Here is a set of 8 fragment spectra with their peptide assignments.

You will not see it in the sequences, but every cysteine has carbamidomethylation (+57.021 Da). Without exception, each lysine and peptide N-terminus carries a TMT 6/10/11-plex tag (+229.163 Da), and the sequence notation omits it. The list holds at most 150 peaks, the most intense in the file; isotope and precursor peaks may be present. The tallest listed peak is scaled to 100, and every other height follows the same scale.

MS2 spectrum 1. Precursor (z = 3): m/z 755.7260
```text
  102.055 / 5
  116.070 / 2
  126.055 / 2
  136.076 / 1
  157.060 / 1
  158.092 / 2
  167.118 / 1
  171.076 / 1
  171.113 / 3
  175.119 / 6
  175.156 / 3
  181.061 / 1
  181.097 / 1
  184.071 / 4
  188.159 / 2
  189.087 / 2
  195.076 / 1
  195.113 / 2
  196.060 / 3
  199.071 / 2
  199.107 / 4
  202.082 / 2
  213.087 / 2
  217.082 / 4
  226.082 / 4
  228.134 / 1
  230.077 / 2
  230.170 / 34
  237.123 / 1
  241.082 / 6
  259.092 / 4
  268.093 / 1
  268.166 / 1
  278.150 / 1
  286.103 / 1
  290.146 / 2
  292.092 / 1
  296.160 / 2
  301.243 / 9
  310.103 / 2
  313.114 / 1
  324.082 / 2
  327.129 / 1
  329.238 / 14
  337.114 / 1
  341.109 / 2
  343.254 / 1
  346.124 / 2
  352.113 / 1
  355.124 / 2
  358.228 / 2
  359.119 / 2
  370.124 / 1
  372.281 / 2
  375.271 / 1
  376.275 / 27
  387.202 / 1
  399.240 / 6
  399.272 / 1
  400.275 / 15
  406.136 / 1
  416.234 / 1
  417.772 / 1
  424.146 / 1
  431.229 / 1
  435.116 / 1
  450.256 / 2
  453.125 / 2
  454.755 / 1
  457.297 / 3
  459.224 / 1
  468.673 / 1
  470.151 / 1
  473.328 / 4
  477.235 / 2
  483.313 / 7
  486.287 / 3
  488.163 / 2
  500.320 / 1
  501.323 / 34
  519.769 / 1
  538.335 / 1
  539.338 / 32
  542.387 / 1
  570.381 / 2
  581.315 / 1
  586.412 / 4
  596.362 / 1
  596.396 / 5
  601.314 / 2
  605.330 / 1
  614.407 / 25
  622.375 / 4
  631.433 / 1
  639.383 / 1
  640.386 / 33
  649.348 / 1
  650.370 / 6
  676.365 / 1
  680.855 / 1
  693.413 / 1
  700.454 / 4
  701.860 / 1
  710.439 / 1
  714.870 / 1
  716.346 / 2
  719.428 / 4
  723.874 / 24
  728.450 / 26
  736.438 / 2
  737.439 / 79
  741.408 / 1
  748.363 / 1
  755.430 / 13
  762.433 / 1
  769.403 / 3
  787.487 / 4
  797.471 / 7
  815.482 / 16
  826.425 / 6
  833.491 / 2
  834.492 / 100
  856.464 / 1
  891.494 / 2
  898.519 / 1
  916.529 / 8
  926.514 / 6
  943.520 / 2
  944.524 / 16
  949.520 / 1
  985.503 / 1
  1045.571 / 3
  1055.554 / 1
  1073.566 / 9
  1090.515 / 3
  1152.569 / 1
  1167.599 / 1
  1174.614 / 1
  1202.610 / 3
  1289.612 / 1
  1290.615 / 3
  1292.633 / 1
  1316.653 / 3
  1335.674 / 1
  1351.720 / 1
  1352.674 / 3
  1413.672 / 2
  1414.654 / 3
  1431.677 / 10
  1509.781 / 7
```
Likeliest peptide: VATLNSEEENDPPTYK [99%]
PTMs: only the fixed ones; Chemical formula: C93[13C]8H159N21[15N]2O35; Monoisotopic mass: 2264.1578 Da; Error: -0.7 ppm; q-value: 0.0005; Precursor neutral mass: 2264.156 Da
Ions assigned: 102.055 imm. E; 136.076 imm. Y; 167.118 int. PP-CO; 171.113 int. PT-CO; 181.097 int. PT-H2O; 184.071 int. NS-H2O; 189.087 int. SE-CO; 195.113 int. PP; 199.071 int. SE-H2O; 199.107 int. PT; 202.082 int. NS; 213.087 int. DP; 217.082 int. SE; 228.134 int. LN; 230.077 int. ND; 230.170 cleaved tag; 241.082 int. EE-H2O; 259.092 int. EE; 278.150 int. PPT-H2O; 296.160 int. PPT; 301.243 a(1); 327.129 int. NDP; 329.238 b(1); 341.109 int. END-H2O; 346.124 int. SEE; 359.119 int. END; 372.281 a(2); 376.275 y(1); 400.275 b(2); 459.224 int. PPTY; 473.328 a(3); 483.313 b(3)-H2O; 488.163 int. EEND; 501.323 b(3); 539.338 y(2); 586.412 a(4); 596.396 b(4)-H2O; 614.407 b(4); 622.375 y(3)-H2O; 640.386 y(3); 700.454 a(5); 710.439 b(5)-H2O; 719.428 y(4)-H2O; 728.450 b(5); 737.439 y(4); 787.487 a(6); 797.471 b(6)-H2O; 815.482 b(6); 834.492 y(5); 916.529 a(7); 926.514 b(7)-H2O; 944.524 b(7); 949.520 y(6); 1045.571 a(8); 1055.554 b(8)-H2O; 1073.566 b(8); 1174.614 a(9); 1202.610 b(9); 1316.653 b(10); 1413.672 b(11)-H2O; 1414.654 b(11)-NH3; 1431.677 b(11)

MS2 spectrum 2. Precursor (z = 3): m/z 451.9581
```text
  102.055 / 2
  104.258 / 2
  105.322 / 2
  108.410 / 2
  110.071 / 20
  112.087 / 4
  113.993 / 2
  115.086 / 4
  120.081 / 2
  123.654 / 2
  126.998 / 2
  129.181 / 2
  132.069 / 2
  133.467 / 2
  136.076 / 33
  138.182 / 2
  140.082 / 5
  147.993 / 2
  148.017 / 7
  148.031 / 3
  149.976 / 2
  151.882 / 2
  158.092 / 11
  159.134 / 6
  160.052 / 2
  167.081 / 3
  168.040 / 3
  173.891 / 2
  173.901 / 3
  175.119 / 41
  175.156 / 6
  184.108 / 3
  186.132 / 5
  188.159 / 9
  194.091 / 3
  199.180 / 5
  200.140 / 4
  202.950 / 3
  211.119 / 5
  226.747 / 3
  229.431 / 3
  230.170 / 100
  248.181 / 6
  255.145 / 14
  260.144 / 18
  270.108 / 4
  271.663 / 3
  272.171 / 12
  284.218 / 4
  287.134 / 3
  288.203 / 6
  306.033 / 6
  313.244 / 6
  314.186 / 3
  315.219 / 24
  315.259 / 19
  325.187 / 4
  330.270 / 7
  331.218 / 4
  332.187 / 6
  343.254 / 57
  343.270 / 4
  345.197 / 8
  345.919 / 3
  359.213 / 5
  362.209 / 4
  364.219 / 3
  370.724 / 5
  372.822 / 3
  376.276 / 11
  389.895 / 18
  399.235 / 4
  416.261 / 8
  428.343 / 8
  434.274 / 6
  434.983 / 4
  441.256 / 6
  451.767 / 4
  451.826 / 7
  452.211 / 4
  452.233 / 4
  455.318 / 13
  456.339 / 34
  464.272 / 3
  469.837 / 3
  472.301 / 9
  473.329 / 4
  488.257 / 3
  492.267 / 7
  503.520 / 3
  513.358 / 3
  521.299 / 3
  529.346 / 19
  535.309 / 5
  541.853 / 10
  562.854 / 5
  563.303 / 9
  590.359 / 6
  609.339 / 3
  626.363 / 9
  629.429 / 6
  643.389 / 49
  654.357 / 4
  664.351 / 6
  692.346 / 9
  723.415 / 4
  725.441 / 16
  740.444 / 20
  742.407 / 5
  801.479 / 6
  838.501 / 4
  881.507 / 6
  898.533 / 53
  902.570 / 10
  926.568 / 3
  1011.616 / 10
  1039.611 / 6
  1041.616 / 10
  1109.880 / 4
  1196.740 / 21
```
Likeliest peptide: LIPGDKPR [99%]
PTMs: only the fixed ones; Chemical formula: C56[13C]8H110N14[15N]2O15; Monoisotopic mass: 1352.8546 Da; Error: -1.5 ppm; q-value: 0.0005; Precursor neutral mass: 1352.852 Da
Ions assigned: 112.087 imm. R-NH3; 158.092 y(1)-NH3; 175.119 y(1); 230.170 cleaved tag; 255.145 y(2)-NH3; 270.108 int. PGD; 272.171 y(2); 315.219 y(3)²⁺; 315.259 a(1); 343.254 b(1); 364.219 y(4)-NH3²⁺; 428.343 a(2); 441.256 y(6)-NH3²⁺; 456.339 b(2); 541.853 b(6)²⁺; 629.429 y(3); 725.441 b(5); 801.479 y(5); 881.507 y(6)-NH3; 898.533 y(6); 1011.616 y(7)

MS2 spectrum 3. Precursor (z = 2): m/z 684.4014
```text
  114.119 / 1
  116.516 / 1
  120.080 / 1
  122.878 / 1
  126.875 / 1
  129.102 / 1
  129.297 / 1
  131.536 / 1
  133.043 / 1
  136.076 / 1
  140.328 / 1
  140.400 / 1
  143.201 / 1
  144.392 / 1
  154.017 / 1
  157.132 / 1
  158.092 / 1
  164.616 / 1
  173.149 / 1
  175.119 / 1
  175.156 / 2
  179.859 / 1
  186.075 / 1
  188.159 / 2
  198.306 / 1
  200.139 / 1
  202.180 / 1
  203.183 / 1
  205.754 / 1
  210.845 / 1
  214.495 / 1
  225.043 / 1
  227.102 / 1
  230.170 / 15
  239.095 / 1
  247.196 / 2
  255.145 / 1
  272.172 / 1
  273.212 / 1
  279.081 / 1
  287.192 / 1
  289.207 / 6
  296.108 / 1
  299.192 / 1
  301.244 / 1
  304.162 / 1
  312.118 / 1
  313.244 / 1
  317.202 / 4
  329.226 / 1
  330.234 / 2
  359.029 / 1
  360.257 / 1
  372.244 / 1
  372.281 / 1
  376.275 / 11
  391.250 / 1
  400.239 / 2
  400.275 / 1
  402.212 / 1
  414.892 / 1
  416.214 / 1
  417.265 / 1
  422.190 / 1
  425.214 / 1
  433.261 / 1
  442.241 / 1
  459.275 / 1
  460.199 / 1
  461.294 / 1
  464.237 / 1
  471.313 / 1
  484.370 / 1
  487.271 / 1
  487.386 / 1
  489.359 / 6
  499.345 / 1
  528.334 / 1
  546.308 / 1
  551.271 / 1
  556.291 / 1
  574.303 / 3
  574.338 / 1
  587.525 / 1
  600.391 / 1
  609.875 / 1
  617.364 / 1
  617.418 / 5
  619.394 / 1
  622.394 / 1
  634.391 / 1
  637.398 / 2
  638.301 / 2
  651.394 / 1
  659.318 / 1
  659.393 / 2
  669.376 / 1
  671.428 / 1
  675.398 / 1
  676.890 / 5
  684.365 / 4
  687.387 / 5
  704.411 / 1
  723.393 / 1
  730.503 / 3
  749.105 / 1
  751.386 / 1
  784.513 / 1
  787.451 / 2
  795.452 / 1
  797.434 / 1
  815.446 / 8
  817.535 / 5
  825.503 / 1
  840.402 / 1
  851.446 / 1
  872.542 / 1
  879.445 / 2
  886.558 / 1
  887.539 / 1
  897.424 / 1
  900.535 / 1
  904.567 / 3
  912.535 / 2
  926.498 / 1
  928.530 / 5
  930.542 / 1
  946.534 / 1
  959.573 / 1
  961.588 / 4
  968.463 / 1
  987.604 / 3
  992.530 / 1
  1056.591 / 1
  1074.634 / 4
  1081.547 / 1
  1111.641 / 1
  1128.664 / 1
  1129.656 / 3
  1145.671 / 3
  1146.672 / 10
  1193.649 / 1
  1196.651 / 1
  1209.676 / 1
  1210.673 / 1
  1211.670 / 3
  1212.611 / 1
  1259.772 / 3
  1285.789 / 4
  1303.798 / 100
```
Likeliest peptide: SM[+15.9949]SSLQIK [99%]
PTMs: oxidation on M2; Chemical formula: C53[13C]8H108N12[15N]2O18S; Monoisotopic mass: 1366.7896 Da; Error: -1.0 ppm; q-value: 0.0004; Precursor neutral mass: 1366.788 Da
Ions assigned: 230.170 cleaved tag; 289.207 a(1); 317.202 b(1); 376.275 y(1); 400.239 b(2)-CH4SO; 464.237 b(2); 487.271 b(3)-CH4SO; 489.359 y(2); 551.271 b(3); 574.303 b(4)-CH4SO; 600.391 y(3)-NH3; 617.418 y(3); 638.301 b(4); 675.398 precursor-H2O²⁺; 687.387 b(5)-CH4SO; 723.393 a(5); 730.503 y(4); 751.386 b(5); 815.446 b(6)-CH4SO; 817.535 y(5); 851.446 a(6); 879.445 b(6); 886.558 y(6)-H2O; 887.539 y(6)-NH3; 904.567 y(6); 928.530 b(7)-CH4SO; 987.604 y(7)-CH4SO; 992.530 b(7)

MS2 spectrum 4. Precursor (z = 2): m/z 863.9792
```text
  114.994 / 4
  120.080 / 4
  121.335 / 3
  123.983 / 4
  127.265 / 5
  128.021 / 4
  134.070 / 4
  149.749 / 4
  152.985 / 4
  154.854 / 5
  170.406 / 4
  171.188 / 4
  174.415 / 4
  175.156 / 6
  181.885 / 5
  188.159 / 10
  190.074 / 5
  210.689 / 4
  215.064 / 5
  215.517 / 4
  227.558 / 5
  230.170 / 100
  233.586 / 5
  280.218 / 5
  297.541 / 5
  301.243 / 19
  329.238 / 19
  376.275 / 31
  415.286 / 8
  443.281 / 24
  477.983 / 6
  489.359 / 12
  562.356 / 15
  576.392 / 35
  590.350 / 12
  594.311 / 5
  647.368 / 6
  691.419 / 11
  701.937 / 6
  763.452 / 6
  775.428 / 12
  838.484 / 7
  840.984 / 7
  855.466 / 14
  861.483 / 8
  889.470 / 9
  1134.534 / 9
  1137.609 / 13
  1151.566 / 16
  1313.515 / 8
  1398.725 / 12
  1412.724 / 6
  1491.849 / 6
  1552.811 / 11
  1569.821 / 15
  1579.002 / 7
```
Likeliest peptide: VNFGQNFDSLK [99%]
PTMs: only the fixed ones; Chemical formula: C73[13C]8H125N17[15N]2O22; Monoisotopic mass: 1725.9456 Da; Error: -1.0 ppm; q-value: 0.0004; Precursor neutral mass: 1725.944 Da
Ions assigned: 120.080 imm. F; 230.170 cleaved tag; 301.243 a(1); 329.238 b(1); 376.275 y(1); 415.286 a(2); 443.281 b(2); 489.359 y(2); 562.356 a(3); 576.392 y(3); 590.350 b(3); 647.368 b(4); 691.419 y(4); 775.428 b(5); 838.484 y(5); 855.466 precursor-NH3²⁺; 861.483 a(6); 889.470 b(6); 1134.534 b(8)-NH3; 1137.609 y(8); 1151.566 b(8); 1398.725 y(10)

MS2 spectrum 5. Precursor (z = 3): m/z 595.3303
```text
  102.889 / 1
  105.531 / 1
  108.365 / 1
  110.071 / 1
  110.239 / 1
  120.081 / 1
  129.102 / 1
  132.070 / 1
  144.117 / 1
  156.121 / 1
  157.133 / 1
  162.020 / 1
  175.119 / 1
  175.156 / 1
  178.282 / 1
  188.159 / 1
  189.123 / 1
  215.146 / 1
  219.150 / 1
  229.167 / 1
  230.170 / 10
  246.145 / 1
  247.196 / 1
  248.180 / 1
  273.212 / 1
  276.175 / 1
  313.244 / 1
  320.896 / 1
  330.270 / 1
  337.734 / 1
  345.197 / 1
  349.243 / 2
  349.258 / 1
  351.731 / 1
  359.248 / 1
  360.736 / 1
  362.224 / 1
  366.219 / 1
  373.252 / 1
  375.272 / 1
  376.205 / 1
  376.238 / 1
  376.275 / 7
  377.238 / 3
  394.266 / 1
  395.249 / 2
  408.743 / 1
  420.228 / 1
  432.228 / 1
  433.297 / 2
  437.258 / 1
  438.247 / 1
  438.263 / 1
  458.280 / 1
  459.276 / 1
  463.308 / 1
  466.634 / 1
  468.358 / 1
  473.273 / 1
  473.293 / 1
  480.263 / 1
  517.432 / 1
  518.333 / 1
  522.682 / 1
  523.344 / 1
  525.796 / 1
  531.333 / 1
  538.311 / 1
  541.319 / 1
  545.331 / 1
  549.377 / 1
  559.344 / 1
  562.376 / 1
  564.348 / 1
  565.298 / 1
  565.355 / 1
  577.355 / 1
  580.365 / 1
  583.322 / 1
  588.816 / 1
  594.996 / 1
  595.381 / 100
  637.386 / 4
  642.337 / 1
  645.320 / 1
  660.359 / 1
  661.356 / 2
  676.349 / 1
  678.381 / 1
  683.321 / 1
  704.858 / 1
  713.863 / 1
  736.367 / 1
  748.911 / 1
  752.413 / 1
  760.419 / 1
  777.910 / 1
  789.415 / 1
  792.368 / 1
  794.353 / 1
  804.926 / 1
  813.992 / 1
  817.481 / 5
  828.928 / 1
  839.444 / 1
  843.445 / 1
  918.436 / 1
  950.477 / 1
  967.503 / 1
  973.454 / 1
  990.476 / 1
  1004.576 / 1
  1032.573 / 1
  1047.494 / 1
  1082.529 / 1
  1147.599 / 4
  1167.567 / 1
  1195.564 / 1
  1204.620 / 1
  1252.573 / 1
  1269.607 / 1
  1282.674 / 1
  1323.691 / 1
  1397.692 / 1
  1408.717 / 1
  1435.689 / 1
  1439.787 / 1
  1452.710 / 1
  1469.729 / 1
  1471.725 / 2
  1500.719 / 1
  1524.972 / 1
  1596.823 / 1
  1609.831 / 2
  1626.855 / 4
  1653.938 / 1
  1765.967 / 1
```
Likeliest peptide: DKDQSDGFGK [99%]
PTMs: only the fixed ones; Chemical formula: C69[13C]12H129N16[15N]3O25; Monoisotopic mass: 1782.9721 Da; Error: -1.7 ppm; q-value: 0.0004; Precursor neutral mass: 1782.969 Da
Ions assigned: 120.081 imm. F; 230.170 cleaved tag; 345.197 b(1); 351.731 b(2)²⁺; 359.248 y(1)-NH3; 376.275 y(1); 420.228 y(6)²⁺; 433.297 y(2); 473.273 b(4)²⁺; 565.298 b(6)-H2O²⁺; 580.365 y(3); 637.386 y(4); 676.349 b(8)²⁺; 704.858 b(9)²⁺; 752.413 y(5); 817.481 b(3); 839.444 y(6); 950.477 y(7)-NH3; 967.503 y(7); 1004.576 a(5); 1032.573 b(5); 1082.529 y(8); 1147.599 b(6); 1204.620 b(7); 1408.717 b(9); 1439.787 y(9)

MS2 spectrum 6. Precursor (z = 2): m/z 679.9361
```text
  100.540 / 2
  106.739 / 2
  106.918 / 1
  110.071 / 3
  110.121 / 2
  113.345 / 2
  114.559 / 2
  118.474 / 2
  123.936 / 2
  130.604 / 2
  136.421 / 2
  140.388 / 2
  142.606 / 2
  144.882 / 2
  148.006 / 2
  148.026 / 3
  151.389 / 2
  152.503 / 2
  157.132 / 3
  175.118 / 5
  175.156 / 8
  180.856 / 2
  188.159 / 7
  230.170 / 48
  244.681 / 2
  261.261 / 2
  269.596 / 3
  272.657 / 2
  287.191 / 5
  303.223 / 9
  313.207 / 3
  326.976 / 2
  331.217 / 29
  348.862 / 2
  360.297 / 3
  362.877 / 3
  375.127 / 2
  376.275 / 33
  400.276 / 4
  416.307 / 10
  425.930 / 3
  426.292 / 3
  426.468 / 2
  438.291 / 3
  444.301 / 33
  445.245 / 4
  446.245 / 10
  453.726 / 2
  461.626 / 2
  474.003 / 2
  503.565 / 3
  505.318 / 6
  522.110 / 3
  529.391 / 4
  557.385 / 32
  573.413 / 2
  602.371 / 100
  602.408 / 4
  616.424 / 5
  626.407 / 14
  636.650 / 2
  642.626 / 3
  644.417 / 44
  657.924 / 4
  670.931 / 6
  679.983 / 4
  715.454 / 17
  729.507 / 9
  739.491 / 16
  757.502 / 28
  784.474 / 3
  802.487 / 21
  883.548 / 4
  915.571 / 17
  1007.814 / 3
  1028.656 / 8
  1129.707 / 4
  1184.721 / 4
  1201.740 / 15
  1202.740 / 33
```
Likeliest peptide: TLLSLPEK [99%]
PTMs: only the fixed ones; Chemical formula: C57[13C]8H113N11[15N]2O17; Monoisotopic mass: 1357.8586 Da; Error: -0.7 ppm; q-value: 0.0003; Precursor neutral mass: 1357.858 Da
Ions assigned: 230.170 cleaved tag; 303.223 a(1); 331.217 b(1); 376.275 y(1); 416.307 a(2); 426.292 b(2)-H2O; 444.301 b(2); 505.318 y(2); 529.391 a(3); 557.385 b(3); 602.371 y(3); 616.424 a(4); 626.407 b(4)-H2O; 644.417 b(4); 670.931 precursor-H2O²⁺; 715.454 y(4); 729.507 a(5); 739.491 b(5)-H2O; 757.502 b(5); 784.474 y(5)-H2O; 802.487 y(5); 915.571 y(6); 1028.656 y(7)

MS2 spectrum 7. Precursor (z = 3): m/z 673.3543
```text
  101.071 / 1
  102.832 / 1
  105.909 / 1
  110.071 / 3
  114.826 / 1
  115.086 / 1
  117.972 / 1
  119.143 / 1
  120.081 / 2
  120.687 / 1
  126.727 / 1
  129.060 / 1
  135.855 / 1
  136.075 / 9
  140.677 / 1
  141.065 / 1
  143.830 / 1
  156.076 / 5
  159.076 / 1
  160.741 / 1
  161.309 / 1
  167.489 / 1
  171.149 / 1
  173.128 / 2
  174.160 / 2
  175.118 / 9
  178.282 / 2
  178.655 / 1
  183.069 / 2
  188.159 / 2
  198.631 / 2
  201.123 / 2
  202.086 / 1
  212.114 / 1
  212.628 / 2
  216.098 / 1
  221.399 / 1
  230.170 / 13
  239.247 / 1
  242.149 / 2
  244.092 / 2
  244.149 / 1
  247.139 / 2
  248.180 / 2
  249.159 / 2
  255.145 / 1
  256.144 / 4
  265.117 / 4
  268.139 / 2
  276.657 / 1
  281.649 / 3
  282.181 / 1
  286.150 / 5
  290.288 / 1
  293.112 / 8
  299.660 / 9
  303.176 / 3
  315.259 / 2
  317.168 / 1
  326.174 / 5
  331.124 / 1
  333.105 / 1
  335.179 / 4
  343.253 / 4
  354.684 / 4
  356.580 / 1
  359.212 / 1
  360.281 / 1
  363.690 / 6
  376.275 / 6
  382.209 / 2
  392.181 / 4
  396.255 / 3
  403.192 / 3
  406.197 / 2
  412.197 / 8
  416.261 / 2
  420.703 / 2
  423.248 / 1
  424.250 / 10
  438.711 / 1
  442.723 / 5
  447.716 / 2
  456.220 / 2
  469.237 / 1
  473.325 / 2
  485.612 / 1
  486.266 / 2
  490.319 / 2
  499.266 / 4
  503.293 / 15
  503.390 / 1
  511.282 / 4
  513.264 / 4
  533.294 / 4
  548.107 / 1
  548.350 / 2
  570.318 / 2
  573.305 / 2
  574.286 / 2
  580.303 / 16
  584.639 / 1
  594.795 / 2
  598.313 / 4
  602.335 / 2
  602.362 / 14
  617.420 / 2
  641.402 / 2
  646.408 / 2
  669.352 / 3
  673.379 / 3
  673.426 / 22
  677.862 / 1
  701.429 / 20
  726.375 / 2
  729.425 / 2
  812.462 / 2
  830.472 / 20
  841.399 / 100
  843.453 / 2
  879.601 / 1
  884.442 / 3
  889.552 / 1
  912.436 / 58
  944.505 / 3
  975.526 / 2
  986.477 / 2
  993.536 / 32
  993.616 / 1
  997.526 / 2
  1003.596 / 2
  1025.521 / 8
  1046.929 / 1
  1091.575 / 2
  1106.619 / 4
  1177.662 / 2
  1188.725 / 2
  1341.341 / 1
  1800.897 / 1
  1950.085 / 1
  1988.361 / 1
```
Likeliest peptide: GHSSAGDAIYEVVSLQR [99%]
PTMs: only the fixed ones; Chemical formula: C84[13C]4H141N24[15N]O29; Monoisotopic mass: 2017.0432 Da; Error: -1.0 ppm; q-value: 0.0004; Precursor neutral mass: 2017.041 Da
Ions assigned: 101.071 imm. Q; 110.071 imm. H; 136.075 imm. Y; 141.065 int. SA-H2O; 159.076 int. SA; 173.128 int. SL-CO; 175.118 y(1); 201.123 int. SL; 212.628 b(2)²⁺; 216.098 int. SAG; 230.170 cleaved tag; 242.149 int. LQ; 244.092 int. AGD; 247.139 b(3)-H2O²⁺; 256.144 b(3)²⁺; 265.117 int. YE-CO; 286.150 y(2)-NH3; 293.112 int. YE; 299.660 b(4)²⁺; 303.176 y(2); 326.174 b(5)-H2O²⁺; 331.124 int. SAGD; 335.179 b(5)²⁺; 354.684 b(6)-H2O²⁺; 363.690 b(6)²⁺; 392.181 int. YEV; 396.255 a(2); 406.197 int. IYE; 412.197 b(7)-H2O²⁺; 416.261 y(3); 424.250 b(2); 447.716 b(8)-H2O²⁺; 486.266 y(4)-NH3; 503.293 y(4); 511.282 b(3); 513.264 b(9)²⁺; 570.318 a(4); 580.303 b(4)-H2O; 594.795 b(10)²⁺; 598.313 b(4); 602.362 y(5); 669.352 b(5); 701.429 y(6); 726.375 b(6); 812.462 y(7)-H2O; 830.472 y(7); 841.399 b(7); 884.442 a(8); 912.436 b(8); 975.526 y(8)-H2O; 993.536 y(8); 997.526 a(9); 1025.521 b(9); 1106.619 y(9); 1177.662 y(10)

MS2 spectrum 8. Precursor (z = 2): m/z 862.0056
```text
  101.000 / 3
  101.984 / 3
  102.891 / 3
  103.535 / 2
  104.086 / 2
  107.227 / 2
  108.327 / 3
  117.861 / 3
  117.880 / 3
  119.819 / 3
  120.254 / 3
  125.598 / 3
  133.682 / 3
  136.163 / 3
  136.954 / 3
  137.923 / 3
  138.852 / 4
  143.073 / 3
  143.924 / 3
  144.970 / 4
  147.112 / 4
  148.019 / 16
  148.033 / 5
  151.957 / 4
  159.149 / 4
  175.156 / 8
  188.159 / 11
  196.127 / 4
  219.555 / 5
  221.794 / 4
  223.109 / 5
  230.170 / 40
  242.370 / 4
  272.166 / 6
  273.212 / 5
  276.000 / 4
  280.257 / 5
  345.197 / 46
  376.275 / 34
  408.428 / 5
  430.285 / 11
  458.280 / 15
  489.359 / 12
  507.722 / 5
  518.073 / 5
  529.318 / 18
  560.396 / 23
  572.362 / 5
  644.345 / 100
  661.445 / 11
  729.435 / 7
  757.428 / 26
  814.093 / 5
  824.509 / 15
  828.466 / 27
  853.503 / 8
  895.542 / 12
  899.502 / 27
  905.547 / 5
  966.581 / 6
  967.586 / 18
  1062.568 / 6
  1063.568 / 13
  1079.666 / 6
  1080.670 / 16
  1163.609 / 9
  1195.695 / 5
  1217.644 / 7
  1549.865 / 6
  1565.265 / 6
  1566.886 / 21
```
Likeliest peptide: DLADLAAYTALK [99%]
PTMs: only the fixed ones; Chemical formula: C73[13C]8H133N15[15N]2O23; Monoisotopic mass: 1721.9969 Da; Error: -0.2 ppm; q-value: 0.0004; Precursor neutral mass: 1721.997 Da
Ions assigned: 230.170 cleaved tag; 345.197 b(1); 376.275 y(1); 430.285 a(2); 458.280 b(2); 489.359 y(2); 529.318 b(3); 560.396 y(3); 644.345 b(4); 661.445 y(4); 729.435 a(5); 757.428 b(5); 824.509 y(5); 828.466 b(6); 895.542 y(6); 899.502 b(7); 966.581 y(7); 1062.568 b(8); 1079.666 y(8); 1163.609 b(9)

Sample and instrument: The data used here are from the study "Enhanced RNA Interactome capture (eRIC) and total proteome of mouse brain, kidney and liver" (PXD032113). Taxonomy: Mus musculus. The digest was prepared with trypsin. Run on Orbitrap Fusion Lumos.